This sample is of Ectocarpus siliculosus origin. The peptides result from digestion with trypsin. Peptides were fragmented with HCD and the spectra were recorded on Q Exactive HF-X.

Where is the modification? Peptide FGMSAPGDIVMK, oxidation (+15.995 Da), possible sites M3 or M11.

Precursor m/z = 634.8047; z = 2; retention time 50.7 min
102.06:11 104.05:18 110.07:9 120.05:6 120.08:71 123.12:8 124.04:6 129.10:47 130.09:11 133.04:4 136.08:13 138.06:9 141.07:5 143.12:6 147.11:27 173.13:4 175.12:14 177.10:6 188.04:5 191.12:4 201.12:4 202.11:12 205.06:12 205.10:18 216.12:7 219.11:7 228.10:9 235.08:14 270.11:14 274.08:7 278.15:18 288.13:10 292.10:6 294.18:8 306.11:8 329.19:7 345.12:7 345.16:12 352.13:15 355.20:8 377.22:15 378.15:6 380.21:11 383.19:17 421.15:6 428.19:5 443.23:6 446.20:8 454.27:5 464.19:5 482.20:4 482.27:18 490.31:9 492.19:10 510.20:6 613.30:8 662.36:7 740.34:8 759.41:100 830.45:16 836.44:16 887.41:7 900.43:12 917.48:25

The assignment to M3 agrees with y2 at 278.15, y7 at 759.41 and y9 at 917.48, while the assignment to M11 does not. The modified site is M3, giving FGM(+15.99)SAPGDIVMK.

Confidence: 99%
Assignments:
759.41  y7
120.08  immonium F
129.10  y1-H2O
147.11  y1
917.48  y9
205.10  b2
278.15  y2
104.05  immonium M
383.19  int. PGDI
830.45  y8
377.22  y3
352.13  b3
270.11  int. PGD
235.08  int. M(+15.99)S
205.06  int. GM(+15.99)
380.21  y7 2+
130.09  y1-NH3
492.19  b5-H2O
288.13  b3-CH4SO
490.31  y4
446.20  b5-CH4SO
613.30  int. PGDIVM
306.11  int. M(+15.99)SA
662.36  y6
177.10  a2
292.10  int. GM(+15.99)S
421.15  b4-H2O
510.20  b5